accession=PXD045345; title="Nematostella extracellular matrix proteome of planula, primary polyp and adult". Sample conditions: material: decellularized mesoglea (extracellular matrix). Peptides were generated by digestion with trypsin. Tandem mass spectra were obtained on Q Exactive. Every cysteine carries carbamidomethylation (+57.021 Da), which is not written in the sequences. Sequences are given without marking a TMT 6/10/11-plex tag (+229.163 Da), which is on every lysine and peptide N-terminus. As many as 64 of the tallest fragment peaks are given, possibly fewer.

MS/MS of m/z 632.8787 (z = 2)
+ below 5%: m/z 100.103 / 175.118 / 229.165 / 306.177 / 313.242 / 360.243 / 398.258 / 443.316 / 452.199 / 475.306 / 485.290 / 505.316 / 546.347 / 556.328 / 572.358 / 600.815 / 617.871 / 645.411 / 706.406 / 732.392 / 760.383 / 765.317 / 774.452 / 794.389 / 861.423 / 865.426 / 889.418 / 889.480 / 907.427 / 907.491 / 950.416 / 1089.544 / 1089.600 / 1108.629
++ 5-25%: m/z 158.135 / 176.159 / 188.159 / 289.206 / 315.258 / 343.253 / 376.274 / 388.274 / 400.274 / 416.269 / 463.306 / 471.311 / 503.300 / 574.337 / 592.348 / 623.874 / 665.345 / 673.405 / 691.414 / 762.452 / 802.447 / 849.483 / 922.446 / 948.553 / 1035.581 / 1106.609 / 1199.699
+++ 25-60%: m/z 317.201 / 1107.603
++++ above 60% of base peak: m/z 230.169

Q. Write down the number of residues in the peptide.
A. Length: 8 residues.

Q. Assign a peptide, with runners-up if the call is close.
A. {"SVSAVESK": "99%"}

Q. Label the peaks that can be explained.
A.
376.274 y1 +K
463.306 y2 +S
592.348 y3 +E
691.414 y4 +V
762.452 y5 +A
849.483 y6 +S
948.553 y7 +V
317.201 b1 +S
416.269 b2 +V
503.300 b3 +S
574.337 b4 +A
673.405 b5 +V
802.447 b6 +E
889.480 b7 +S
398.258 b2-H2O
485.290 b3-H2O
556.328 b4-H2O
289.206 a1
388.274 a2
475.306 a3
645.411 a5
774.452 a6
623.874 parent-H2O^2
230.169 cleaved tag

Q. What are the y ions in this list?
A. y1, y2, y3, y4, y5, y6 and y7.

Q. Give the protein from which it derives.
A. G-protein coupled receptors family 1 profile domain-containing protein (NEMVEDRAFT_v1g242370, A7S2E1), residues 229 to 236.

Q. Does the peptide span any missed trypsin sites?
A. It has none.

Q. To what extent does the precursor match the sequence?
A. The calculated m/z equals 632.8793; accordingly, the error equals -0.9 ppm.